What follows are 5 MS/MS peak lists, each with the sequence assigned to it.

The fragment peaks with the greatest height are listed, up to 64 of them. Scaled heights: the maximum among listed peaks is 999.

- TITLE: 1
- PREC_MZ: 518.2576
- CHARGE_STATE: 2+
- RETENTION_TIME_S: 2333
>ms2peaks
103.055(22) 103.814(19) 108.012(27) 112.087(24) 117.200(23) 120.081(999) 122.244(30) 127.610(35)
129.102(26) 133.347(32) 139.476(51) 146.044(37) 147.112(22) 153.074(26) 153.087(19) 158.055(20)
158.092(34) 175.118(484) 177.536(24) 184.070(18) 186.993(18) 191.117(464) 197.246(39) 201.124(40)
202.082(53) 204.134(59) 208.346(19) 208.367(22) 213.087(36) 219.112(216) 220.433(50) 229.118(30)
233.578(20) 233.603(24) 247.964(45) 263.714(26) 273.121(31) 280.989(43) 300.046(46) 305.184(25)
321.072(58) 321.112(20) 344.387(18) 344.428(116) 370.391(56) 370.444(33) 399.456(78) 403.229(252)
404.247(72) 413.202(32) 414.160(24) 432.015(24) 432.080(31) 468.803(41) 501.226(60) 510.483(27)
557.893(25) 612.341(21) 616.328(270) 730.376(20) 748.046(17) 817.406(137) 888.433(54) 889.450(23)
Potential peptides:
1. FASNPDVTGK, 99%
Mods: none
Backbone bonds with an ion: 8 of 9
From protein: DNA polymerase (2, P03680)
Protein positions: 393-402
Measured neutral mass: 1034.501 Da
Peak assignments:
| m/z | ion |
|---|---|
| 120.08 | imm F |
| 129.10 | y1-H2O |
| 147.11 | y1 |
| 184.07 | int(SN-H2O) |
| 191.12 | a2 |
| 201.12 | int(VT) |
| 202.08 | int(SN) |
| 204.13 | y2 |
| 213.09 | int(PD) |
| 219.11 | b2 |
| 273.12 | int(ASN) |
| 305.18 | y3 |
| 404.25 | y4 |
| 413.20 | int(PDVT) |
| 414.16 | int(SNPD) |
| 616.33 | y6 |
| 730.38 | y7 |
| 817.41 | y8 |
| 888.43 | y9 |

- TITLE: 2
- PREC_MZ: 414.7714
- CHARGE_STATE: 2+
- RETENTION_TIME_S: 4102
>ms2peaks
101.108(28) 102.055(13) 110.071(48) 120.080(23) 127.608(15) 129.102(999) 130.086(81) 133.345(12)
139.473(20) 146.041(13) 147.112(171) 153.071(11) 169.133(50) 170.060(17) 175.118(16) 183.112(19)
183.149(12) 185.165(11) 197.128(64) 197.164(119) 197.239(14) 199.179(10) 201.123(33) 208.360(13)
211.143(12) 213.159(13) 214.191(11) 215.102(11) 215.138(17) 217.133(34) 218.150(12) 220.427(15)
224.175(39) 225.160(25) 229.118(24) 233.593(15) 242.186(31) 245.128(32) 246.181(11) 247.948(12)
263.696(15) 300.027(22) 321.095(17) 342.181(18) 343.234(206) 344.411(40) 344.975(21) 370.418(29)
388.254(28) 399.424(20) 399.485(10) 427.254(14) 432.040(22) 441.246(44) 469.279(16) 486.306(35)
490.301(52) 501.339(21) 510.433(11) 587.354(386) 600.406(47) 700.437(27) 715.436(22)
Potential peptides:
1. KLPFPVK, 99%
Mods: none
Backbone bonds with an ion: 6 of 6
From protein: DNA polymerase (2, P03680)
Protein positions: 125-131
Measured neutral mass: 827.528 Da
Peak assignments:
| m/z | ion |
|---|---|
| 101.11 | a1 |
| 120.08 | imm F |
| 129.10 | y1-H2O |
| 130.09 | y1-NH3 |
| 147.11 | y1 |
| 214.19 | a2 |
| 224.18 | b2-H2O |
| 225.16 | b2-NH3 |
| 242.19 | b2 |
| 246.18 | y2 |
| 342.18 | int(PFP) |
| 343.23 | y3 |
| 441.25 | int(PFPV) |
| 469.28 | b4-NH3 |
| 486.31 | b4 |
| 490.30 | y4 |
| 587.35 | y5 |
| 700.44 | y6 |

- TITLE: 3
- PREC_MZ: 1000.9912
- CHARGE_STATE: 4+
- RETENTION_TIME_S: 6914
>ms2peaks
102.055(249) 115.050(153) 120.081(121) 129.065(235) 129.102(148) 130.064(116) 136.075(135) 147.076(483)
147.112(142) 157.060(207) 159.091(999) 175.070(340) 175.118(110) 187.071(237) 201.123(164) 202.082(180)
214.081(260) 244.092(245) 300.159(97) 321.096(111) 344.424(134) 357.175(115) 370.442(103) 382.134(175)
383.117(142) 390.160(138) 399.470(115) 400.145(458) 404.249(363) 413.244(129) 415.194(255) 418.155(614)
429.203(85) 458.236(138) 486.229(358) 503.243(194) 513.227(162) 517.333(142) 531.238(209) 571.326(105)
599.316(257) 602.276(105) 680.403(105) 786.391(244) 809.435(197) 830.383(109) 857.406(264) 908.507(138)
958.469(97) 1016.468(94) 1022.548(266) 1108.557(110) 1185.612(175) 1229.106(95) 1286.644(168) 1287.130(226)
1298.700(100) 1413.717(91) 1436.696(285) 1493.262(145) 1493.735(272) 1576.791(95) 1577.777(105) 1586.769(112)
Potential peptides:
1. SSGGEIADLWLSNVDLELMKEHYDLYNVEYISGLK, 99%
Mods: none
Backbone bonds with an ion: 20 of 34
From protein: DNA polymerase (2, P03680)
Protein positions: 318-352
Measured neutral mass: 3999.936 Da
Peak assignments:
| m/z | ion |
|---|---|
| 102.06 | imm E |
| 115.05 | int(GG) |
| 129.10 | y1-H2O |
| 136.08 | imm Y |
| 147.08 | a2 |
| 147.11 | y1 |
| 157.06 | b2-H2O |
| 159.09 | imm W |
| 175.07 | b2 |
| 187.07 | int(GE) |
| 201.12 | int(LS) |
| 202.08 | int(SN) |
| 214.08 | b3-H2O |
| 244.09 | int(GGE) |
| 357.18 | int(GGEI) |
| 390.16 | a5 |
| 400.15 | b5-H2O |
| 404.25 | y4 |
| 415.19 | int(DLW) |
| 418.16 | b5 |
| 503.24 | a6 |
| 513.23 | b6-H2O |
| 517.33 | y5 |
| 531.24 | b6 |
| 602.28 | b7 |
| 680.40 | y6 |
| 809.44 | y7 |
| 830.38 | b9 |
| 908.51 | y8 |
| 1016.47 | b10 |
| 1022.55 | y9 |
| 1185.61 | y10 |
| 1229.11 | y20^2+ |
| 1286.64 | y21^2+ |
| 1298.70 | y11 |
| 1413.72 | y12 |
| 1436.70 | y24^2+ |
| 1493.26 | y25^2+ |
| 1576.79 | y13 |
| 1577.78 | y26-NH3^2+ |

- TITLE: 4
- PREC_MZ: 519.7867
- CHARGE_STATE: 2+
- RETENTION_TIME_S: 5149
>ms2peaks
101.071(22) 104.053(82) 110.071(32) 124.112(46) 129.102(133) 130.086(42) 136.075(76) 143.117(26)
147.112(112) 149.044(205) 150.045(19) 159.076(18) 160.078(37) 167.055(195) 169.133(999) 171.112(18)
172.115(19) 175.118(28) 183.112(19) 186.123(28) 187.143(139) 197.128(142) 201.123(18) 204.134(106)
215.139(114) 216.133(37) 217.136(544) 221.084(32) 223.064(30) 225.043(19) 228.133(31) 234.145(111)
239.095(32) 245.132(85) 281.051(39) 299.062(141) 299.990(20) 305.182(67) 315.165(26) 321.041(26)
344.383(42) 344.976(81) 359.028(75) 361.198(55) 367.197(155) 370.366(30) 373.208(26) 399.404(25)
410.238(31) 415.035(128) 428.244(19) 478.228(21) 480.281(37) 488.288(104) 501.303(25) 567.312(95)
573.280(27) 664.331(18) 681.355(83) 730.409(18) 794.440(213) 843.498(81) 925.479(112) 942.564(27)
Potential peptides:
1. LMLNSLYGK, 99%
Mods: none
Backbone bonds with an ion: 8 of 8
From protein: DNA polymerase (2, P03680)
Protein positions: 384-392
Measured neutral mass: 1037.559 Da
Peak assignments:
| m/z | ion |
|---|---|
| 104.05 | imm M |
| 129.10 | y1-H2O |
| 130.09 | y1-NH3 |
| 136.08 | imm Y |
| 147.11 | y1 |
| 186.12 | y2-H2O |
| 204.13 | y2 |
| 217.14 | a2 |
| 245.13 | b2 |
| 315.17 | int(LNS) |
| 367.20 | y3 |
| 478.23 | int(NSLY) |
| 480.28 | y4 |
| 567.31 | y5 |
| 664.33 | y6-NH3 |
| 681.36 | y6 |
| 794.44 | y7 |
| 925.48 | y8 |

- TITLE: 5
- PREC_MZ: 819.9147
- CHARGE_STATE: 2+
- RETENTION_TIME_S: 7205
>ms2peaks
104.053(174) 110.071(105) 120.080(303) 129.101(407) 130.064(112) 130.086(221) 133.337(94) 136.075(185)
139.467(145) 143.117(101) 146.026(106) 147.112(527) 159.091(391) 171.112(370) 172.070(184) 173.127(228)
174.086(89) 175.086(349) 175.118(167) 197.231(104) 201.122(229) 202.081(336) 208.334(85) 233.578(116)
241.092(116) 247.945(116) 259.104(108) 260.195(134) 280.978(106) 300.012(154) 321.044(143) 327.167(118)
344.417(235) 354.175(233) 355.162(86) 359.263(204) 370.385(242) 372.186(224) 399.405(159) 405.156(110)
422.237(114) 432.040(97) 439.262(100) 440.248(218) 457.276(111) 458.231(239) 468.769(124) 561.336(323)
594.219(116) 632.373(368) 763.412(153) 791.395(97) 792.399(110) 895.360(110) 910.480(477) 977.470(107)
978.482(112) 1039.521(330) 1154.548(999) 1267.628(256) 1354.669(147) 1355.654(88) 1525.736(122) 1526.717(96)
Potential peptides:
1. IGNSLDEFMAW[Oxidation]VLK, 98%
Mods: oxidation on W11
Backbone bonds with an ion: 13 of 13
From protein: DNA polymerase (2, P03680)
Protein positions: 40-53
Measured neutral mass: 1637.815 Da
Peak assignments:
| m/z | ion |
|---|---|
| 104.05 | imm M |
| 120.08 | imm F |
| 129.10 | y1-H2O |
| 130.09 | y1-NH3 |
| 143.12 | a2 |
| 147.11 | y1 |
| 159.09 | imm W |
| 171.11 | b2 |
| 172.07 | int(GN) |
| 173.13 | int(SL-CO) |
| 174.09 | int(NS-CO) |
| 201.12 | int(SL) |
| 202.08 | int(NS) |
| 241.09 | int(GNS-H2O) |
| 259.10 | int(GNS) |
| 260.20 | y2 |
| 354.18 | b4-H2O |
| 355.16 | b4-NH3 |
| 359.26 | y3 |
| 372.19 | b4 |
| 405.16 | int(MAW[Oxidation]) |
| 561.34 | y4 |
| 632.37 | y5 |
| 763.41 | y6 |
| 910.48 | y7 |
| 1039.52 | y8 |
| 1154.55 | y9 |
| 1267.63 | y10 |
| 1354.67 | y11 |
| 1525.74 | y13 |

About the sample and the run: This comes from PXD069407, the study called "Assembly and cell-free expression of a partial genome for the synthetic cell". The sample was digested using trypsin. The experiment used Q Exactive as its mass spectrometer.